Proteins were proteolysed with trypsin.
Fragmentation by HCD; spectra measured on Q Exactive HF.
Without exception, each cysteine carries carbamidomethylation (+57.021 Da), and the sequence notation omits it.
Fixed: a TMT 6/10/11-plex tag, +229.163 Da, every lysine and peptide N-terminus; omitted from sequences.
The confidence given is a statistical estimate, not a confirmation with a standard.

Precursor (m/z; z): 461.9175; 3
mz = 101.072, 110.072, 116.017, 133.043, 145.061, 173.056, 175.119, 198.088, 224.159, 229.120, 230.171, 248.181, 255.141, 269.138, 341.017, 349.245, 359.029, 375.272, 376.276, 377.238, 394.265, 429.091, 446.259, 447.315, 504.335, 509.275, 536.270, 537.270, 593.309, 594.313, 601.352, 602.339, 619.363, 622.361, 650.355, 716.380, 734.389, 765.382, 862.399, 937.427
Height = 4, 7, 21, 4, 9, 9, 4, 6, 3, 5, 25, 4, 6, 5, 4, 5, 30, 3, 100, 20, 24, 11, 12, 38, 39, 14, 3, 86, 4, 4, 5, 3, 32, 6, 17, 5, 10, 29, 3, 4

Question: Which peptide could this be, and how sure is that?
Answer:
* FCLDN(+0.98)GAK 99%

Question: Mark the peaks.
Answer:
133.04,immonium C(cam)
145.06,internal N(+0.98)G-CO
173.06,internal N(+0.98)G
224.16,y2++
229.12,internal LD
230.17,cleaved tag
349.25,a1+
376.28,y1+
377.24,b1+
447.32,y2+
504.34,y3+
509.28,a2+
537.27,b2+
601.35,y4-H2O+
602.34,y4-NH3+
619.36,y4+
622.36,a3+
650.36,b3+
716.38,y5-H2O+
734.39,y5+
765.38,b4+
862.40,b5-H2O+
937.43,b6+